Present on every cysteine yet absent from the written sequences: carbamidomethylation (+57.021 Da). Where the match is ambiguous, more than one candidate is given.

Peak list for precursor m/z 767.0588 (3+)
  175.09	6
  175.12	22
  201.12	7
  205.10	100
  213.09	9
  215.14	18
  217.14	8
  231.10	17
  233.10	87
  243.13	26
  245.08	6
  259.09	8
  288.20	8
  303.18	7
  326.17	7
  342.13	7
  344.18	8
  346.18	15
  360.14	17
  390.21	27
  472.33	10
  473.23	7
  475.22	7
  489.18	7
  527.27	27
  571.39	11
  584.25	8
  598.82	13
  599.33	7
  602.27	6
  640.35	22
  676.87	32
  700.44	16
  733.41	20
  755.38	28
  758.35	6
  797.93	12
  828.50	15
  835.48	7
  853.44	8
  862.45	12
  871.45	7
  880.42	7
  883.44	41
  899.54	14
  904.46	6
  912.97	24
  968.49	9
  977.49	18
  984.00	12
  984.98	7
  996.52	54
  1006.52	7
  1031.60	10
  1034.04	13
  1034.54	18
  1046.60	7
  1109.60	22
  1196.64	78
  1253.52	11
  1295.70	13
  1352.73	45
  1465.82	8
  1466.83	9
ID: TMLETEELGVSILQDLHSQR
Est. probability: 99%
PTMs: none
Molecular formula: C97H163N27O35S
Calculated mass: 2298.1526 Da
Mass error: +0.9 ppm
Intensity explained: 82%
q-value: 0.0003
Neutral mass: 2298.155 Da
Stretches of unproven order: T1-M2
Matched peaks: 175.12 y1; 201.12 int(SI); 205.10 a2; 213.09 int(ET-H2O); 215.14 int(LE-CO); 231.10 int(ET); 233.10 b2; 243.13 int(LE); 259.09 int(EE); 303.18 y2; 326.17 int(LET-H2O); 342.13 int(ETE-H2O); 344.18 int(LET); 346.18 b3; 360.14 int(ETE); 390.21 y3; 473.23 int(LETE); 475.22 b4; 489.18 int(ETEE); 527.27 y4; 598.82 y10++; 640.35 y5; 676.87 y12++; 733.41 y13++; 755.38 y6; 797.93 y14++; 853.44 y15-H2O++; 862.45 y15++; 883.44 y7; 904.46 y16-NH3++; 912.97 y16++; 968.49 y17-H2O++; 977.49 y17++; 996.52 y8; 1034.04 y18++; 1034.54 y18++ M+1; 1109.60 y9; 1196.64 y10; 1295.70 y11; 1352.73 y12; 1465.82 y13; 1466.83 y13 M+1

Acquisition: enzyme=trypsin. These spectra were measured on Q Exactive HF.